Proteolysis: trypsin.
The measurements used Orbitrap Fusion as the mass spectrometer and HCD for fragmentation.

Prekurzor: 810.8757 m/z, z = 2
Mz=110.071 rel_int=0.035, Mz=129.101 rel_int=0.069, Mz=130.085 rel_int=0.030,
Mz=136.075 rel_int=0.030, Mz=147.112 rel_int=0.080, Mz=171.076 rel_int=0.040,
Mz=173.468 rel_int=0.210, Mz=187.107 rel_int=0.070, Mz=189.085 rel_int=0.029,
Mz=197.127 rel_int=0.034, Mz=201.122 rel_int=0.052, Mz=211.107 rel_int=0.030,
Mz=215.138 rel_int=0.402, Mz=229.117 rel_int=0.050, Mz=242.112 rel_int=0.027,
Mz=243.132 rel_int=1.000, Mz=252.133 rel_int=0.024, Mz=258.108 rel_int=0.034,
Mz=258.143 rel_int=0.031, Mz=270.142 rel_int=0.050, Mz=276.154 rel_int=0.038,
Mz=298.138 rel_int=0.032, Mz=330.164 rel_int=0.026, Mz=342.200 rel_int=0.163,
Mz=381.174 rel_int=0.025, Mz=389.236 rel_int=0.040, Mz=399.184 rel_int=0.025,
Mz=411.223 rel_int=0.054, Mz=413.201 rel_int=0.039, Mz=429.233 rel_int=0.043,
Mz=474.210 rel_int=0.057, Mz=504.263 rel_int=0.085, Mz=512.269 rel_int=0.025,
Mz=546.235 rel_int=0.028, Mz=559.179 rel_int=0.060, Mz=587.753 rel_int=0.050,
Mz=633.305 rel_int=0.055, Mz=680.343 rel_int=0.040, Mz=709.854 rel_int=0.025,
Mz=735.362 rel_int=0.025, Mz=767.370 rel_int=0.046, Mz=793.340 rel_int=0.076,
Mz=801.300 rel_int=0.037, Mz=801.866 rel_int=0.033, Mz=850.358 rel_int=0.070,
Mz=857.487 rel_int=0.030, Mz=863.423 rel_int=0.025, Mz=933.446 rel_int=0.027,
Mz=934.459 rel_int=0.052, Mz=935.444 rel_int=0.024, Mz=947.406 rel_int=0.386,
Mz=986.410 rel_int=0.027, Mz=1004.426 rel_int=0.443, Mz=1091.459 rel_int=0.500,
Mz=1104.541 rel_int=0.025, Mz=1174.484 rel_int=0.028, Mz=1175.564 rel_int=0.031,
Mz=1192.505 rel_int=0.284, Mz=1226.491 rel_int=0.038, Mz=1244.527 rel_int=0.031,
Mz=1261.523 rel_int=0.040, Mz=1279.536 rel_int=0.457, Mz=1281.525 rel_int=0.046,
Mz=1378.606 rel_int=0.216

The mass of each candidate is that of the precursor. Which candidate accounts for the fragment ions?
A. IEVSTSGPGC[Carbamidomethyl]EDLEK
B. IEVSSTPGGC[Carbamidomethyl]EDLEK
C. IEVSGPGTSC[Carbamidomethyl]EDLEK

IEVSTSGPGC[Carbamidomethyl]EDLEK (A). b and y ions with a match: 18 for A, 14 for B and 12 for C.

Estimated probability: 0.99
Assigned peaks:
* 147.112 = y1
* 276.154 = y2
* 389.236 = y3
* 504.263 = y4
* 633.305 = y5
* 793.340 = y6
* 850.358 = y7
* 947.406 = y8
* 474.210 = y8 2+
* 1004.426 = y9
* 1091.459 = y10
* 546.235 = y10 2+
* 1192.505 = y11
* 1279.536 = y12
* 1378.606 = y13
* 243.132 = b2
* 342.200 = b3
* 429.233 = b4
* 129.101 = y1-H2O
* 130.085 = y1-NH3
* 258.143 = y2-H2O
* 986.410 = y9-H2O
* 1174.484 = y11-H2O
* 587.753 = y11-H2O 2+
* 1261.523 = y12-H2O
* 411.223 = b4-H2O
* 512.269 = b5-H2O
* 215.138 = a2
* 801.866 = precursor-H2O 2+
* 171.076 = internal ST-H2O
* 187.107 = internal VS
* 189.085 = internal ST
* 201.122 = internal EV-CO
* 211.107 = internal EV-H2O
* 229.117 = internal EV
* 242.112 = internal SGP
* 559.179 = internal PGC[Carbamidomethyl]ED